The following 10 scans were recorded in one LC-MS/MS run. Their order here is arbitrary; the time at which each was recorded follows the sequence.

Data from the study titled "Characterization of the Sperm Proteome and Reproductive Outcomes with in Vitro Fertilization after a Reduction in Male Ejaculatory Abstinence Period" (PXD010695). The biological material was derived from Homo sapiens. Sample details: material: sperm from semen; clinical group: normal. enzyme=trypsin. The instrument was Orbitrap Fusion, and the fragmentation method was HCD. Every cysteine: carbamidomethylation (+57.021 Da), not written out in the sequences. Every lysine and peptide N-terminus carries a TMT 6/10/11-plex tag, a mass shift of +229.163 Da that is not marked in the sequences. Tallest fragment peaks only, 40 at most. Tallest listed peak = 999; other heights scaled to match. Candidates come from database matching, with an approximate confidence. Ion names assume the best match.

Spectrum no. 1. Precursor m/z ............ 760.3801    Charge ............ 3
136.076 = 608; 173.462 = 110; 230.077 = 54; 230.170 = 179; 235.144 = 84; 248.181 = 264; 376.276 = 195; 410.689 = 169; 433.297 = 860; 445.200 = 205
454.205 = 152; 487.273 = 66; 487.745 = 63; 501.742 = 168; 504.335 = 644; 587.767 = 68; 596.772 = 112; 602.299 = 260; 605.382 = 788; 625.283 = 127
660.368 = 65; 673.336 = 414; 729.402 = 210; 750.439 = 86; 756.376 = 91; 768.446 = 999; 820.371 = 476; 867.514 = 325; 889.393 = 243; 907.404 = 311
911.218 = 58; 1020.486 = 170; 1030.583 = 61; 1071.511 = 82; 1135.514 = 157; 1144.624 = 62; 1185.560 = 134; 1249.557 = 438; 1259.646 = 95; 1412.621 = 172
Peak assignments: 768.446 is y_5; 433.297 is y_2; 605.382 is y_4; 504.335 is y_3; 136.076 is imm(Y); 820.371 is b_6; 1249.557 is b_11; 673.336 is b_5; 867.514 is y_6; 907.404 is b_7; 602.299 is b_4; 889.393 is b_7-18; 376.276 is y_1; 230.170 is tag ion; 1412.621 is b_12; 1020.486 is b_8; 1135.514 is b_9; 1185.560 is b_11-64; 1259.646 is y_10; 756.376 is b_6-64; 750.439 is y_5-18; 1071.511 is b_9-64; 487.273 is b_3; 1144.624 is y_9; 1030.583 is y_7; 230.077 is int DGG
Peptide: GEADAM[Oxidation]SLDGGYVYTAGK
Certainty: 0.99
Elution time: 23.1 minutes

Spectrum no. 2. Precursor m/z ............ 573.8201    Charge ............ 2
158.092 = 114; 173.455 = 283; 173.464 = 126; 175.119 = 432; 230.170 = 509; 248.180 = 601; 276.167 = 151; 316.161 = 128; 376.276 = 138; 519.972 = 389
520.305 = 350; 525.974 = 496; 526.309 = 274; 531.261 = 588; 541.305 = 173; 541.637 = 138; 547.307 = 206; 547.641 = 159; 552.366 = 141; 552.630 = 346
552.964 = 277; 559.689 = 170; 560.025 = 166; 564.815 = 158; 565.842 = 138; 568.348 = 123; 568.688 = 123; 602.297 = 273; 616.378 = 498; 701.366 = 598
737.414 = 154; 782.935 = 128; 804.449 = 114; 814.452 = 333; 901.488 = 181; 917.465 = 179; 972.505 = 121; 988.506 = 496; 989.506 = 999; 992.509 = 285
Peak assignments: 701.366 is b_5; 531.261 is b_3; 230.170 is tag ion; 616.378 is y_6; 175.119 is y_1; 814.452 is b_6; 602.297 is b_4; 901.488 is b_7; 564.815 is parent-18^2; 316.161 is y_3-17; 158.092 is y_1-17
Peptide: GEDAVISAR
Certainty: 0.99
Elution time: 15.0 minutes

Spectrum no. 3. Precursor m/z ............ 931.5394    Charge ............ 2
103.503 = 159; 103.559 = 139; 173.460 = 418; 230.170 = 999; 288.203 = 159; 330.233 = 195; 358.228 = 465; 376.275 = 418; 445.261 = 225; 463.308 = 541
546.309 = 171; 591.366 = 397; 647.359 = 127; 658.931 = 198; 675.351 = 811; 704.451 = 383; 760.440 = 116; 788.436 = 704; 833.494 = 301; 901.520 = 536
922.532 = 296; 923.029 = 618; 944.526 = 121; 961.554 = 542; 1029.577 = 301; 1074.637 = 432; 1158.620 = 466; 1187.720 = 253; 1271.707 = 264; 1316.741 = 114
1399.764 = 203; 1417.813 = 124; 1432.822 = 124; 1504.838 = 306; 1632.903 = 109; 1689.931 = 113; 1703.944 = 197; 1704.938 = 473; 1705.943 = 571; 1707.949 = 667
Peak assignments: 230.170 is tag ion; 675.351 is b_4; 788.436 is b_5; 923.029 is parent-17^2; 961.554 is y_6; 463.308 is y_2; 901.520 is b_6; 1158.620 is b_8; 358.228 is b_1; 1074.637 is y_7; 376.275 is y_1; 591.366 is y_3; 704.451 is y_4; 1504.838 is y_11; 833.494 is y_5; 1029.577 is b_7; 922.532 is parent-18^2; 1271.707 is b_9; 1187.720 is y_8; 445.261 is b_2; 1399.764 is b_10; 330.233 is a_1; 546.309 is b_3; 647.359 is a_4; 1417.813 is y_10; 944.526 is y_6-17; 760.440 is a_5
Peptide: QSTEILQELQSK
Certainty: 0.99
Elution time: 28.5 minutes

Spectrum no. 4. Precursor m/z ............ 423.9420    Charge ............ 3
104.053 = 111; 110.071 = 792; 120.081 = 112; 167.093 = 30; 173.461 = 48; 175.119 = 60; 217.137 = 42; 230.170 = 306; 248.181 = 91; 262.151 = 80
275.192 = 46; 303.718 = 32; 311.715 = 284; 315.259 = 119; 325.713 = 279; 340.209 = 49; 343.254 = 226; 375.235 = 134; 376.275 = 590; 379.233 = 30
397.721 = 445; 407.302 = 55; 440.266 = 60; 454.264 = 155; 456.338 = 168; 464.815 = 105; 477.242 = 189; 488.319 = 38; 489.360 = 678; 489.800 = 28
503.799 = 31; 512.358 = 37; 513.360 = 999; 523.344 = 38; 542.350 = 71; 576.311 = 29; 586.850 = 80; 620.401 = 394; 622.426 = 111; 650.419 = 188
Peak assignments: 513.360 is b_3; 110.071 is imm(H); 489.360 is y_2; 376.275 is y_1; 620.401 is y_3; 230.170 is tag ion; 325.713 is b_4^2; 343.254 is b_1; 650.419 is b_4; 456.338 is b_2; 315.259 is a_1; 622.426 is a_4; 104.053 is imm(M); 379.233 is y_4^2
Peptide: IIGHMLK
Certainty: 0.99
Elution time: 22.4 minutes

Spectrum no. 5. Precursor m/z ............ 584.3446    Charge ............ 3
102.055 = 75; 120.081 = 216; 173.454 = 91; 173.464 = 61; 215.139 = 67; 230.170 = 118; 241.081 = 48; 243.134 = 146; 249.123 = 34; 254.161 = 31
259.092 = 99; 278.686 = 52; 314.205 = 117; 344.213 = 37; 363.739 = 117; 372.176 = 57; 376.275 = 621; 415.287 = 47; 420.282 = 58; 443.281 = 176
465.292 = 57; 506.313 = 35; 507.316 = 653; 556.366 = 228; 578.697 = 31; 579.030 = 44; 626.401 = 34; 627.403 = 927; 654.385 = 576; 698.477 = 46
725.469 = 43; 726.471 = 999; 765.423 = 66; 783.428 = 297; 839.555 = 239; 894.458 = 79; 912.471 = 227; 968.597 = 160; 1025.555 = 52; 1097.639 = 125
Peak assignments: 726.471 is b_5; 627.403 is b_4; 507.316 is y_2; 376.275 is y_1; 654.385 is y_3; 783.428 is y_4; 839.555 is b_6; 556.366 is b_3; 912.471 is y_5; 120.081 is imm(F); 443.281 is b_2; 968.597 is b_7; 243.134 is int LE; 1097.639 is b_8; 230.170 is tag ion; 259.092 is int EE; 894.458 is y_5-18; 102.055 is imm(E); 215.139 is int LE-28; 765.423 is y_4-18; 372.176 is int LEE; 1025.555 is y_6; 241.081 is int EE-18; 415.287 is a_2; 698.477 is a_5; 344.213 is b_1; 254.161 is y_2^2
Peptide: NVIAVLEEFMK
Certainty: 0.99
Elution time: 38.7 minutes

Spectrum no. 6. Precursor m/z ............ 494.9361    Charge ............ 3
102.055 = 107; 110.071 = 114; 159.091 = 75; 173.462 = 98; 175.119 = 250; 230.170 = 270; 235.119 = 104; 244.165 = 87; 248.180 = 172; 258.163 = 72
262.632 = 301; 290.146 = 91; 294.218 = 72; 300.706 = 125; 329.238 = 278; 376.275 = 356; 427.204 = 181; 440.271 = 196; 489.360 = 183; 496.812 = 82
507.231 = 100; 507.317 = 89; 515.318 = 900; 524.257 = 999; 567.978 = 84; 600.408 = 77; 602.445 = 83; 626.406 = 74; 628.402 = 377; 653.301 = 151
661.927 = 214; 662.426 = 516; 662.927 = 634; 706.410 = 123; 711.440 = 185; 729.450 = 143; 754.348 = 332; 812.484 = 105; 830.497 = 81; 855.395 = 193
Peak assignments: 524.257 is y_4; 515.318 is b_2; 628.402 is b_3; 754.348 is y_6; 262.632 is y_4^2; 329.238 is b_1; 230.170 is tag ion; 175.119 is y_1; 855.395 is y_7; 711.440 is b_4-18; 427.204 is y_3; 653.301 is y_5; 729.450 is b_4; 110.071 is imm(H); 102.055 is imm(E); 812.484 is b_5-18; 235.119 is int PH; 507.231 is y_4-17; 290.146 is y_2; 830.497 is b_5; 600.408 is a_3; 159.091 is imm(W)
Peptide: VWITTEPHDR
Certainty: 0.99
Elution time: 20.6 minutes

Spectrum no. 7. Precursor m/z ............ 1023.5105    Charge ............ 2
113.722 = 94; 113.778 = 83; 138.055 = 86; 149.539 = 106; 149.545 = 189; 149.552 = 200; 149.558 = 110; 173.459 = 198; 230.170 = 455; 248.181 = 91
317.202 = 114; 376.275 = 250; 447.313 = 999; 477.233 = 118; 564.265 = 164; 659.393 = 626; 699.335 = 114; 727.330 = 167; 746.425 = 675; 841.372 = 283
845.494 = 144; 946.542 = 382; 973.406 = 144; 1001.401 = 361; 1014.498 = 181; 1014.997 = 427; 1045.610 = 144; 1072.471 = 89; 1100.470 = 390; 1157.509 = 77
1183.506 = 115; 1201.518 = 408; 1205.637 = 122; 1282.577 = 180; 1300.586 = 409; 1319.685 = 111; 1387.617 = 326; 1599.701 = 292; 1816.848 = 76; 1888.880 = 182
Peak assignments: 447.313 is y_2; 746.425 is y_5; 659.393 is y_4; 230.170 is tag ion; 1014.997 is parent-17^2; 1300.586 is b_9; 1201.518 is b_8; 1100.470 is b_7; 946.542 is y_7; 1001.401 is b_6; 1387.617 is b_10; 1599.701 is b_12; 841.372 is b_5; 376.275 is y_1; 1014.498 is parent-18^2; 1282.577 is b_9-18; 727.330 is b_4; 564.265 is b_3; 845.494 is y_6; 973.406 is a_6; 1045.610 is y_8; 1205.637 is y_9; 477.233 is b_2; 1183.506 is b_8-18; 699.335 is a_4; 317.202 is b_1; 1319.685 is y_10; 1072.471 is a_7
Peptide: SCSYNCVTVSPDAK
Certainty: 0.99
Elution time: 19.3 minutes

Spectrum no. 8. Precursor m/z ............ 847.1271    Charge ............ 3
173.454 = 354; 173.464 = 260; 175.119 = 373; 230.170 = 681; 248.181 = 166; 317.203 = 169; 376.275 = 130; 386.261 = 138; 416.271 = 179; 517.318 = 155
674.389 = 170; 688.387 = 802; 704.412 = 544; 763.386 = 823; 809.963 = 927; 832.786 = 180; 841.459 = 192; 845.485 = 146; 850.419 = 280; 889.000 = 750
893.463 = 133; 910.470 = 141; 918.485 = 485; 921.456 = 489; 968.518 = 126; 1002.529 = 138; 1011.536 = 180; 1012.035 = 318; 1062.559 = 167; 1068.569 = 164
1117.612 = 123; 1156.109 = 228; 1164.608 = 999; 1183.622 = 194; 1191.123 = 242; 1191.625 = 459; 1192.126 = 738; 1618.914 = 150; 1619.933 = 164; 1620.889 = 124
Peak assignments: 1164.608 is y_10; 809.963 is y_12^2; 763.386 is b_5; 688.387 is b_9^2; 889.000 is y_14^2; 230.170 is tag ion; 704.412 is y_6; 921.456 is b_7; 918.485 is b_13^2; 175.119 is y_1; 1012.035 is y_16^2; 850.419 is b_6; 841.459 is parent-17^3; 1011.536 is b_15^2; 416.271 is b_2; 317.203 is b_1; 1062.559 is y_17^2; 517.318 is b_3; 1618.914 is y_12; 845.485 is y_13^2; 1002.529 is b_15-18^2; 893.463 is a_7; 1117.612 is b_17^2
Peptide: SVTMDSAPKPFTDVSIVMR
Certainty: 0.99
Elution time: 28.9 minutes

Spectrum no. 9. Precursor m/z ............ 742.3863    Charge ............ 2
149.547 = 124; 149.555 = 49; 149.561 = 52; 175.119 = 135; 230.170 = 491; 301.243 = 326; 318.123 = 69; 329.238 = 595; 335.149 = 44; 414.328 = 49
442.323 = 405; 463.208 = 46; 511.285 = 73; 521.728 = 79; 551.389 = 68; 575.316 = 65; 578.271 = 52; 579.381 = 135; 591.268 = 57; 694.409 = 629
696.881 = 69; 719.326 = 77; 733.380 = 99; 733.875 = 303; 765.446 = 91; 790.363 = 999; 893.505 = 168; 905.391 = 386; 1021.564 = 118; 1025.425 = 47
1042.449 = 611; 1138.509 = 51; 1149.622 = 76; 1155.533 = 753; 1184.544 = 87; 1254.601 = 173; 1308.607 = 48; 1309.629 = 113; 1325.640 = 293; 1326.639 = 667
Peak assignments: 790.363 is y_6; 1155.533 is y_9; 694.409 is b_4; 1042.449 is y_8; 329.238 is b_1; 230.170 is tag ion; 442.323 is b_2; 905.391 is y_7; 301.243 is a_1; 733.875 is parent-17^2; 893.505 is b_6; 175.119 is y_1; 579.381 is b_3; 1021.564 is b_7; 733.380 is parent-18^2; 765.446 is b_5; 521.728 is y_8^2; 719.326 is y_5; 1149.622 is b_8; 511.285 is b_7^2; 318.123 is y_2-17; 551.389 is a_3; 575.316 is b_8^2; 591.268 is y_4; 578.271 is y_9^2; 1138.509 is y_9-17; 414.328 is a_2; 1025.425 is y_8-17; 463.208 is y_3; 335.149 is y_2
Peptide: VLHDAQQQCR
Certainty: 0.99
Elution time: 11.6 minutes

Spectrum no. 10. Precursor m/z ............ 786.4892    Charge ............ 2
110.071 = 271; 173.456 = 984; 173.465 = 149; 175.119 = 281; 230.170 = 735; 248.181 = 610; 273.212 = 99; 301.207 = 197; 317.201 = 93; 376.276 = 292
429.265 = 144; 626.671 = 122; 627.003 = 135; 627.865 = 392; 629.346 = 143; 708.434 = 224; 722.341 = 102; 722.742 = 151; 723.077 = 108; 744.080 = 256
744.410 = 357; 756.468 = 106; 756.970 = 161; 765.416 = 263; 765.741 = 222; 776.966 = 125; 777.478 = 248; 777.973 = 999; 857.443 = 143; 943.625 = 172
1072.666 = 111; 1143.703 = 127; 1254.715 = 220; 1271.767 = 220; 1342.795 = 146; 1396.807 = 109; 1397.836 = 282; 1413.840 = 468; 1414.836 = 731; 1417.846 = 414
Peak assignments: 777.973 is parent-17^2; 230.170 is tag ion; 627.865 is y_9-17^2; 175.119 is y_1; 777.478 is parent-18^2; 1271.767 is y_9; 301.207 is b_1; 943.625 is y_6; 429.265 is b_2; 629.346 is b_4; 1143.703 is y_8; 1072.666 is y_7; 273.212 is a_1
Peptide: AQAELNALKR
Certainty: 0.99
Elution time: 20.2 minutes